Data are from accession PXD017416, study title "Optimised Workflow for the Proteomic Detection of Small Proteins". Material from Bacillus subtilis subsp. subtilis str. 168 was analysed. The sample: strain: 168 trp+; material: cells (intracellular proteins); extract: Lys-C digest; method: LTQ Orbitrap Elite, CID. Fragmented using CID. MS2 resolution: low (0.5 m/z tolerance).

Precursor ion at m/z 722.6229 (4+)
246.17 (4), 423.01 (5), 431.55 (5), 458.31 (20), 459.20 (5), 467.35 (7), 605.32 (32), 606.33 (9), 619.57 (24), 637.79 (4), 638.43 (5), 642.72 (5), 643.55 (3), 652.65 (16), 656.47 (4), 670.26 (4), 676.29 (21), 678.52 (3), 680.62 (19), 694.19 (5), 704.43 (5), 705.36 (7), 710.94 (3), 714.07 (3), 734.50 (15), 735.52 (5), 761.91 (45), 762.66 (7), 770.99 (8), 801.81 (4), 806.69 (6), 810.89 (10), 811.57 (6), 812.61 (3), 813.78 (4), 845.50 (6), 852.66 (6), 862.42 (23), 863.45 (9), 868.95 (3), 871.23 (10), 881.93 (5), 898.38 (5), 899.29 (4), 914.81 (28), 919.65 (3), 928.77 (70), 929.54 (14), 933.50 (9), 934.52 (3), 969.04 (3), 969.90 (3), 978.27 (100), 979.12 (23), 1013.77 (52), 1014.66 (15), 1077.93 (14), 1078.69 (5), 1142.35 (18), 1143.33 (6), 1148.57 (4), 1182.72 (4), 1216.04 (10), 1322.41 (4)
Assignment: ANVLESSRLWREVAEDVAQEFPDVK - 99%
PTMs: none; Molecular formula: C127H199N35O42; Mass error: +3.9 ppm; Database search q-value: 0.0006; Protein: 3-isopropylmalate dehydrogenase (leuB, P05645); Protein positions: 193-217; Neutral mass: 2886.462 Da; Stretches of unproven order: A1-V13, P22-D23
Peak assignments:
y2 246.17
y4 458.31
y4 13C 459.20
y8^2+ 467.35
y5 605.32
y5 13C 606.33
b16^3+ 619.57
b17^3+ 652.65
b18^3+ 676.29
y6 734.50
y6 13C 735.52
b20^3+ or b13-H2O^2+ 761.91
b13^2+ 770.99
b14^2+ 806.69
b21^3+ 810.89
y7-NH3 845.50
y7 862.42
y7 13C 863.45
b15^2+ 871.23
b24^3+ 914.81
b16^2+ 928.77
y8 933.50
y8 13C 934.52
b17-H2O^2+ 969.04
b17^2+ 978.27
b18^2+ 1013.77
b19^2+ 1077.93
b20^2+ 1142.35
b21^2+ 1216.04